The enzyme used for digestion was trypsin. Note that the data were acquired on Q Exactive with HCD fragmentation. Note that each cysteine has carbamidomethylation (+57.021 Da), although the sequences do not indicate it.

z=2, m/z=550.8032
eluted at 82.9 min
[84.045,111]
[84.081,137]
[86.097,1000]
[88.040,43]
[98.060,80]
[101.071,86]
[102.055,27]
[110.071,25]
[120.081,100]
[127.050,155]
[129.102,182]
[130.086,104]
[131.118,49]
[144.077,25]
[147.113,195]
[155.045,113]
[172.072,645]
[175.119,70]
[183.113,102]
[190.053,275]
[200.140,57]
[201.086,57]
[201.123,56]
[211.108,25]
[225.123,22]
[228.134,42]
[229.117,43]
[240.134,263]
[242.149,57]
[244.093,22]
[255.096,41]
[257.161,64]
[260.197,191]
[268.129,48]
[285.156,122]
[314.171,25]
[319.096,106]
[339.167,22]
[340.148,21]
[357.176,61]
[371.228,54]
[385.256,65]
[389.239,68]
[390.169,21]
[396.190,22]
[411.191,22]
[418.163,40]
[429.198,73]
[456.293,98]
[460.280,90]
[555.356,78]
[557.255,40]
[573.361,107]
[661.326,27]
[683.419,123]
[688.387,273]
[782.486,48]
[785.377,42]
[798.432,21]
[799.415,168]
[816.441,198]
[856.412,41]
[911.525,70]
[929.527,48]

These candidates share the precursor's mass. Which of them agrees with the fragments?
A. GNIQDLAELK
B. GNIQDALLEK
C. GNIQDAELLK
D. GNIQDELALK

Option: A; peptide: GNIQDLAELK. Matched b and y ions stand at 10 for A, 8 for B, 8 for C and 8 for D.

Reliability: 99%
Fragment ions:
147.113	y1
260.197	y2
389.239	y3
460.280	y4
573.361	y5
688.387	y6
816.441	y7
929.527	y8
172.072	b2
285.156	b3
129.102	y1-H2O
130.086	y1-NH3
371.228	y3-H2O
555.356	y5-H2O
798.432	y7-H2O
799.415	y7-NH3
911.525	y8-H2O
155.045	b2-NH3
268.129	b3-NH3
396.190	b4-NH3
144.077	a2
257.161	a3
200.140	int NI-CO
201.086	int AE
201.123	int DL-CO
228.134	int NI
229.117	int DL
242.149	int IQ
244.093	int QD
314.171	int LAE
357.176	int IQD
429.198	int DLAE
84.045	Imm-E-H2O
84.081	Imm-K-NH3
86.097	Imm-L/I
88.040	Imm-D
101.071	Imm-Q
102.055	Imm-E